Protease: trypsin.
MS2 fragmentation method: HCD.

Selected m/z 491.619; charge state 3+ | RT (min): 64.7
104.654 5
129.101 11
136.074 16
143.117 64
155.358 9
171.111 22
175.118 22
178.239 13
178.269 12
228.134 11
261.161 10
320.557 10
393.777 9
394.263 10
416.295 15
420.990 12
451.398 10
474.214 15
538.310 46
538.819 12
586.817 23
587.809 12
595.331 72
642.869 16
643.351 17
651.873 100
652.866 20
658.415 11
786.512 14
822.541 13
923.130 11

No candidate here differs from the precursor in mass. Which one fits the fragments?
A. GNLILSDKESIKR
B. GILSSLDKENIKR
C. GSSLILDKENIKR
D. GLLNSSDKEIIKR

The answer is GLLNSSDKEIIKR, option D. Tally of matched b and y ions: 3 for A, 5 for B, 2 for C and 8 for D.

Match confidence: firm, 99%
What each peak is:
* 175.118 = y1
* 416.295 = y3
* 658.415 = y5
* 786.512 = y6
* 538.310 = y9^2
* 595.331 = y10^2
* 651.873 = y11^2
* 171.111 = b2
* 586.817 = y10-17^2
* 642.869 = y11-18^2
* 643.351 = y11-17^2
* 143.117 = a2
* 228.134 = internal-LN